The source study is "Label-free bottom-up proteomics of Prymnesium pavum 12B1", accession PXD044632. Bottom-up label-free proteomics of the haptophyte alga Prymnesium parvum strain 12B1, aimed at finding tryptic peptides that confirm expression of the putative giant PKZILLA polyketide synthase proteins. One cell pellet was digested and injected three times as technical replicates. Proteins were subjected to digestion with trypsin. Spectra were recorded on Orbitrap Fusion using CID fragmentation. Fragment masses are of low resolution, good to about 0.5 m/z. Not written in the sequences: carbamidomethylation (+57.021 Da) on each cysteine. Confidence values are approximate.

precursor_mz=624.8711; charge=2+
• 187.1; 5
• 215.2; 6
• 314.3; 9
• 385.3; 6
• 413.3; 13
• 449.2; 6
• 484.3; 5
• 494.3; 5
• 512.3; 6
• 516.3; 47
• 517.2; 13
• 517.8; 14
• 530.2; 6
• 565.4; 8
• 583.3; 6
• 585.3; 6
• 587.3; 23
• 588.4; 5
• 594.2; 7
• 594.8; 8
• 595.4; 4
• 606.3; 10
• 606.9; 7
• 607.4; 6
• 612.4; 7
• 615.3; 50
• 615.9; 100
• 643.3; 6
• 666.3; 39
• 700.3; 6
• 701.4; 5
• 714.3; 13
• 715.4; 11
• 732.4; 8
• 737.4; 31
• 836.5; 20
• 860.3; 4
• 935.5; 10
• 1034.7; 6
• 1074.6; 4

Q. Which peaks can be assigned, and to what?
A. y6 = 666.3 | y7 = 737.4 | y8 = 836.5 | y9 = 935.5 | y10 = 1034.7 | y10(2+) = 517.8 | b2 = 215.2 | b3 = 314.3 | b4 = 413.3 | b5 = 512.3 | b6 = 583.3 | b11 = 1074.6 | b5-18 = 494.3 | b6-18 = 565.4 | a2 = 187.1 | a4 = 385.3 | a5 = 484.3 | precursor-18(2+) = 615.9

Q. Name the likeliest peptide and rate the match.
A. TIVVVAPSHGIR (secure)